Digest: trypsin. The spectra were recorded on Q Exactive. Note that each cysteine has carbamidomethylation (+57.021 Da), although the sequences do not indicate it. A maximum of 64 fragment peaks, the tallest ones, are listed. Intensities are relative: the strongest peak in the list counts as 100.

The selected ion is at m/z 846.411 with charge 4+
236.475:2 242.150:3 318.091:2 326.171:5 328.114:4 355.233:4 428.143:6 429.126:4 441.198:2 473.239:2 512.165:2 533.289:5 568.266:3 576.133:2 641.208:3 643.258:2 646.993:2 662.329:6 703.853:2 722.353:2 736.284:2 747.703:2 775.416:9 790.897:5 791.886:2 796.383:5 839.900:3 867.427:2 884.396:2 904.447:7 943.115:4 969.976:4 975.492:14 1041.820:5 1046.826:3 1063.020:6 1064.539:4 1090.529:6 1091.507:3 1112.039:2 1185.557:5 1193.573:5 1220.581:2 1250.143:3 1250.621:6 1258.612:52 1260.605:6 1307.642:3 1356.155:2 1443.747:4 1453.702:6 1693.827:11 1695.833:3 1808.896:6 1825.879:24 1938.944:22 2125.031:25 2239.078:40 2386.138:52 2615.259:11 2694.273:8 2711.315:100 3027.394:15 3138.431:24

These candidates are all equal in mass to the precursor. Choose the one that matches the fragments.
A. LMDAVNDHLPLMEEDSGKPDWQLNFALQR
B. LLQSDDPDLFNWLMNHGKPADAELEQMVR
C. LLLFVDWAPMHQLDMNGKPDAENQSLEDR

B

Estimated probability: 99%
Assigned peaks:
ion	m/z
y4	533.289
y5	662.329
y6	775.416
y7	904.447
y8	975.492
y9	1090.529
y13	1443.747
y13^2+	722.353
y14^2+	790.897
y16	1825.879
y17	1938.944
y17^2+	969.976
y17^3+	646.993
y19	2239.078
y20	2386.138
y20^2+	1193.573
y22^2+	1307.642
y23	2711.315
y23^2+	1356.155
b3	355.233
b8	884.396
b11	1258.612
b18	2125.031
b18^2+	1063.020
y23-NH3	2694.273
y27-H2O	3138.431
internal LQ	242.150
internal SDD	318.091
internal PDL	326.171
internal DDP	328.114
internal DPDL	441.198
internal PDLF	473.239